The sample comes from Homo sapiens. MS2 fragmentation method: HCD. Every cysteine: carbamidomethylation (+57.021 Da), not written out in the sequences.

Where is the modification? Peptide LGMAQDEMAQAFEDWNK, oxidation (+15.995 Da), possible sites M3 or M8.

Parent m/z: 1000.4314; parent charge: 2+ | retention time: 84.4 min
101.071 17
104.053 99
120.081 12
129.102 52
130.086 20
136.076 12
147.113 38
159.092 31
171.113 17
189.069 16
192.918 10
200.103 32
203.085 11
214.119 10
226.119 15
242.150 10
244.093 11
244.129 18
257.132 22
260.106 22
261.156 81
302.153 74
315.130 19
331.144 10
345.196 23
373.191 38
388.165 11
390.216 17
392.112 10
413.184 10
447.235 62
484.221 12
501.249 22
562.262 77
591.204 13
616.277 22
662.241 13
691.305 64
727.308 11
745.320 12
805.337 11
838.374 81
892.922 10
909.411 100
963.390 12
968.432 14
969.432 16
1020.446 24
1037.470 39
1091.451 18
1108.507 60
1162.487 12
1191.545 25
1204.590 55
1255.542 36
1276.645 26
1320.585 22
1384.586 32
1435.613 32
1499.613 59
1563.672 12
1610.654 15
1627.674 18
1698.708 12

Judged by b3 at 302.153, b4 at 373.191 and y12 at 1499.613, the fit is to M8 and not to M3. The peptide is LGMAQDEM(+15.99)AQAFEDWNK, with the modification on M8.

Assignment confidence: 99%
Matched peaks:
ion	m/z
y1 +K	147.11
y2 +N	261.16
y3 +W	447.24
y4 +D	562.26
y5 +E	691.31
y6 +F	838.37
y7 +A	909.41
y8 +Q	1037.47
y9 +A	1108.51
y10 +M(+15.99)	1255.54
y11 +E	1384.59
y12 +D	1499.61
y13 +Q	1627.67
y14 +A	1698.71
b2 +LG	171.11
b3 +M	302.15
b4 +A	373.19
b5 +Q	501.25
b6 +D	616.28
b7 +E	745.32
b9 +M(+15.99)A	963.39
b10 +Q	1091.45
b11 +A	1162.49
y1-H2O	129.10
y1-NH3	130.09
y2-NH3	244.13
y8-NH3	1020.45
y10-CH4SO	1191.55
y11-CH4SO	1320.59
y12-CH4SO	1435.61
y13-CH4SO	1563.67
y13-NH3	1610.65
y13-H2O++	805.34
b5-NH3	484.22
b7-H2O	727.31
a4	345.20
precursor-CH4SO++	968.43
int GM	189.07
int AQ	200.10
int MA	203.09
int QD	244.09
int GMA	260.11
int AQD	315.13
int MAQ	331.14
int GMAQ	388.17
int DEM(+15.99)	392.11
imm Q	101.07
imm M	104.05
imm F	120.08
imm W	159.09